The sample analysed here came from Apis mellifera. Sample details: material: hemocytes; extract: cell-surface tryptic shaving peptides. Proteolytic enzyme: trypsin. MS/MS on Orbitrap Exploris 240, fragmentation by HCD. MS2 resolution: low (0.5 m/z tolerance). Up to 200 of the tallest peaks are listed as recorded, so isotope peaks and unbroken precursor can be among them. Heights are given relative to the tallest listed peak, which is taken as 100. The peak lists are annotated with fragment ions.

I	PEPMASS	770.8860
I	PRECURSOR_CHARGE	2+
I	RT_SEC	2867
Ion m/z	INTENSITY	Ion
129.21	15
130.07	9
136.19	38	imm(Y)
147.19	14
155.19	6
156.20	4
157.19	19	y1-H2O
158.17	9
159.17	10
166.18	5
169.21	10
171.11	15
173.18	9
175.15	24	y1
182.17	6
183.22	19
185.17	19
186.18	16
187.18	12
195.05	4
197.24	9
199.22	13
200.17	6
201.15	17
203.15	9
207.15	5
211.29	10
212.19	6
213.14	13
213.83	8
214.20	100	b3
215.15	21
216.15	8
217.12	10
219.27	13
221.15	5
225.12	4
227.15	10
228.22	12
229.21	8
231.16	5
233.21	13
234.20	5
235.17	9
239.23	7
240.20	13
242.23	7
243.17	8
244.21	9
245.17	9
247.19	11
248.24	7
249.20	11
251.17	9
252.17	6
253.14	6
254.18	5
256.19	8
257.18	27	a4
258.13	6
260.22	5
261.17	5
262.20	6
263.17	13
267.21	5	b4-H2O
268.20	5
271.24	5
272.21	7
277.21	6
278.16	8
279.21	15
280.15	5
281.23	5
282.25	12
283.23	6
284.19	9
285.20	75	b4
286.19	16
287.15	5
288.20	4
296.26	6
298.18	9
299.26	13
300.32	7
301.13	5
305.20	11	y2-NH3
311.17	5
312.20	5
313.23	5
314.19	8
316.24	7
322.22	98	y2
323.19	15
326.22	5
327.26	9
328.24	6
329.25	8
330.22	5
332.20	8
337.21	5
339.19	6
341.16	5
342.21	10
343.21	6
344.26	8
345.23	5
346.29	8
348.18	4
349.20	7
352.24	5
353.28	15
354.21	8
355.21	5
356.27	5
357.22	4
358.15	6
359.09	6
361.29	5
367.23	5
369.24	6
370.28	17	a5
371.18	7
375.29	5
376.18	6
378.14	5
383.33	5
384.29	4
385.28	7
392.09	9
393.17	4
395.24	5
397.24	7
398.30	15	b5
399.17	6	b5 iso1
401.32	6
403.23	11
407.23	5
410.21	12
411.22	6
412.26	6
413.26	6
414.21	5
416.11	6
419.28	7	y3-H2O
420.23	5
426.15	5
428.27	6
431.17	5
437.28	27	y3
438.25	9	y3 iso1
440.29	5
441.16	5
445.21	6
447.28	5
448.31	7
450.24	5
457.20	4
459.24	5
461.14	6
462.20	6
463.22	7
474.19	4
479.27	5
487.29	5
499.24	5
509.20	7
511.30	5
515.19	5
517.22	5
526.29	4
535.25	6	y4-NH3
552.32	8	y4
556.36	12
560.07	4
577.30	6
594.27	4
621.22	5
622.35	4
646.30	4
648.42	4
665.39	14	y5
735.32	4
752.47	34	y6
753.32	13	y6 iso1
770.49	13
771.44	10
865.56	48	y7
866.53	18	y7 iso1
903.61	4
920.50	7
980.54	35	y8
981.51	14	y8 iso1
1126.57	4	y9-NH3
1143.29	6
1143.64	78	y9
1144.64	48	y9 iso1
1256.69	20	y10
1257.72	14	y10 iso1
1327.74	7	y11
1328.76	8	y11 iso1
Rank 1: GGVAIYDLSLDDFR
Estimated confidence: very strong, 99%
Formula: C69H105N17O23
Calculated monoisotopic mass: 1539.7569 Da
Precursor mass error: +0.3 ppm
Share of listed intensity explained: 40%
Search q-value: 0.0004
From protein: Chitinase-like protein EN03 isoform X1 (LOC413324, A0A7M7IRR6)
Protein positions: 413-426
Species: Apis mellifera